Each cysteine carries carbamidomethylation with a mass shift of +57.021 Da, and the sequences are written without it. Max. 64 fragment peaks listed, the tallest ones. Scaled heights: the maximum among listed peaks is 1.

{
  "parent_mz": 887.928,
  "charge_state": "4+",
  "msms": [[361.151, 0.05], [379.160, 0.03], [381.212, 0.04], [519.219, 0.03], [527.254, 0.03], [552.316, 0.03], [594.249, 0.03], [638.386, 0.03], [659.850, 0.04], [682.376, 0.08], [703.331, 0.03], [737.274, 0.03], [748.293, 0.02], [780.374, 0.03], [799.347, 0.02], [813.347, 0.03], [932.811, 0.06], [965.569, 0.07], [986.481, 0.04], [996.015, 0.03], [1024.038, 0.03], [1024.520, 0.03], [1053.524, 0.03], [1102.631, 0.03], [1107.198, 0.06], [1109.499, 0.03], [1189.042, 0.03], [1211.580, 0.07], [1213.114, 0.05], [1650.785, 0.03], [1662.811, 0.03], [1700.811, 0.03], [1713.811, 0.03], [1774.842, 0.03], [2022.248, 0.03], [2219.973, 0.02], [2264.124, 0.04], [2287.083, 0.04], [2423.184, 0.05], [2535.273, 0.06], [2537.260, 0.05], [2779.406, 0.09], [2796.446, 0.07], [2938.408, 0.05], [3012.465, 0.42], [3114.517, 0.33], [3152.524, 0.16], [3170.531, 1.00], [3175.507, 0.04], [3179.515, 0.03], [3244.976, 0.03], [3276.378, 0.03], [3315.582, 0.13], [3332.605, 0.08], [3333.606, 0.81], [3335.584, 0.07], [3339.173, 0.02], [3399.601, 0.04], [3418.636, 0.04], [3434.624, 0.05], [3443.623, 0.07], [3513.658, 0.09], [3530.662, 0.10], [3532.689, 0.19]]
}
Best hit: NTYGTGCFLLCNTGHKCVFSEHGLLTTVAYK
Confidence: 0.90
PTMs: only the fixed ones; Explained intensity: 59%; Bonds covered: 13 of 30; Source protein: Glycerol kinase (Gk, Q64516); Residues: 283-313; Order not shown by the fragments: G4-T5, C7-L9, C11-T13, G14-F19, S20-E21, G23-L25, T26-V28, A29-K31
Fragment assignments:
mz,ion
361.151,b3-H2O
379.160,b3
381.212,y3
519.219,b5-H2O
594.249,b6
659.850,y12²⁺
682.376,y6
965.569,y9
1024.038,y18²⁺
1102.631,y10
1109.499,b10-H2O
1211.580,y21²⁺
1774.842,parent²⁺
2535.273,y22
2938.408,y25-NH3
3012.465,y26
3152.524,y28-H2O
3170.531,y28
3315.582,y29-H2O
3333.606,y29
3434.624,y30

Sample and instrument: The specimen is from Mus musculus. For digestion, trypsin was used. Spectra were acquired on timsTOF Pro. Fragment m/z values are singly charged equivalents where a charge could be assigned, and as recorded otherwise.